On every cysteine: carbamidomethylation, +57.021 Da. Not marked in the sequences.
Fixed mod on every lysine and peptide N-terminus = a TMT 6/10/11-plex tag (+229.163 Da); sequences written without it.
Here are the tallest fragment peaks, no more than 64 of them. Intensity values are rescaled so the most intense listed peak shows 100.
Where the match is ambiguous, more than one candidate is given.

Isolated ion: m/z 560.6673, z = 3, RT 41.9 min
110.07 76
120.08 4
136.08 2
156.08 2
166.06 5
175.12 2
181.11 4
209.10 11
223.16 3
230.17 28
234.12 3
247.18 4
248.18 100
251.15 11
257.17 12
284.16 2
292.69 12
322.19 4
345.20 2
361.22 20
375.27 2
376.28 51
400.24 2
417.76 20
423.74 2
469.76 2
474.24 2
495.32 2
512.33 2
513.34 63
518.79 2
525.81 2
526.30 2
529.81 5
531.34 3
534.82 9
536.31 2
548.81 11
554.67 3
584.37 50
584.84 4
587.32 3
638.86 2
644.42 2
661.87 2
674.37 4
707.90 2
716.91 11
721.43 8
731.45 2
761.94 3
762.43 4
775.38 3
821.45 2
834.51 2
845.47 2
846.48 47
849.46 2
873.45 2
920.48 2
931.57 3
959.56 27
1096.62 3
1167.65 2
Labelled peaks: 376.28 y1, 513.34 y2, 257.17 y2²⁺, 584.37 y3, 292.69 y3²⁺, 721.43 y4, 361.22 y4²⁺, 417.76 y5²⁺, 518.79 y7²⁺, 531.34 b3, 644.42 b4, 731.45 b5, 846.48 b6, 959.56 b7, 1096.62 b8, 548.81 b8²⁺, 1167.65 b9, 495.32 y2-H2O, 931.57 a7, 554.67 precursor-H2O³⁺, 181.11 internal HA-CO, 209.10 internal HA, 223.16 internal LH-CO, 251.15 internal LH, 322.19 internal LHA, 110.07 imm(H), 230.17 whole tag
Call: LSTLSDLHAHK 0.99
PTMs: only the fixed ones
Chemical formula: C69[13C]8H128N18[15N]2O21
Calculated monoisotopic mass: 1678.9772 Da
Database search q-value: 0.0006
Order not fixed by the main ion series: L1-T3

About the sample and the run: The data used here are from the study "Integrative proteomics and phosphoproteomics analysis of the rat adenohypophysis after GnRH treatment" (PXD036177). Source species: Rattus norvegicus. Adenohypophysis lysed in 8 M urea, reduced, alkylated, trypsin digested, TMT labelled, high-pH reverse-phase fractionated, IMAC phosphopeptide enrichment; EASY-nLC 1200 nanoLC coupled to Q Exactive HF-X, DDA, MaxQuant. Sample details: material: adenohypophysis; multiplexed conditions: negative control and GnRH (gonadorelin) treated. Digestion of the proteins employed trypsin. The fragments were produced by HCD.